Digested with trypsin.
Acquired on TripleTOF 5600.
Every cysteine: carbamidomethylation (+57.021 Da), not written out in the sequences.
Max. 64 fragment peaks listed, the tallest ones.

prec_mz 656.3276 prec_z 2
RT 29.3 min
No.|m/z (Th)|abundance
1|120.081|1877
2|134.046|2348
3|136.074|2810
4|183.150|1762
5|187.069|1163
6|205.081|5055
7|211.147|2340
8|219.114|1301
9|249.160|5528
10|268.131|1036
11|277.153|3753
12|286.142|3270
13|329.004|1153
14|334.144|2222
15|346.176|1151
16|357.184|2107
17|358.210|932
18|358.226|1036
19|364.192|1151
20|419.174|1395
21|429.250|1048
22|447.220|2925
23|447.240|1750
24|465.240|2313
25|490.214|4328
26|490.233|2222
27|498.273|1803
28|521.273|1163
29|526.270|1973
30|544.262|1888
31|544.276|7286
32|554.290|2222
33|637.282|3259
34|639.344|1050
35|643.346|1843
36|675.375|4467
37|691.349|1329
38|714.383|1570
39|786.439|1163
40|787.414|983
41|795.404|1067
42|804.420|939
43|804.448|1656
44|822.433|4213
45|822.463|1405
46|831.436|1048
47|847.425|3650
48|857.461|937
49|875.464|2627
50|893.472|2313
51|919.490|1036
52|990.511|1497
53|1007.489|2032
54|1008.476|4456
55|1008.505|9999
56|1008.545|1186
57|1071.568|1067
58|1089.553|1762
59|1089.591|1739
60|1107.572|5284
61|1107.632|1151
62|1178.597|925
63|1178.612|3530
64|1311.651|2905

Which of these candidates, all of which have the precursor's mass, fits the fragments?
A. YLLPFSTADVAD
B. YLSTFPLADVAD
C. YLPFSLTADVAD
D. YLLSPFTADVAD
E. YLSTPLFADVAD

Result: E, YLSTPLFADVAD.

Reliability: 99%
Fragment ions:
* 1008.505 = b9
* 544.276 = b5-H2O
* 249.160 = a2
* 1107.572 = b10
* 205.081 = y2
* 675.375 = b6
* 490.214 = y5
* 822.433 = b7
* 277.153 = b2
* 847.425 = y8
* 1178.612 = b11
* 286.142 = y3-H2O
* 637.282 = y6
* 447.220 = b4-H2O
* 1311.651 = p
* 136.074 = immonium Y
* 875.464 = b8-H2O
* 134.046 = y1
* 465.240 = b4
* 893.472 = b8
* 120.081 = immonium F
* 643.346 = internal PLFADV
* 1089.553 = b10-H2O
* 990.511 = b9-H2O
* 419.174 = y4
* 219.114 = internal FA
* 187.069 = y2-H2O
* 346.176 = b3-H2O
* 364.192 = b3
* 429.250 = internal PLFA
* 804.420 = b7-H2O
* 358.210 = internal PLF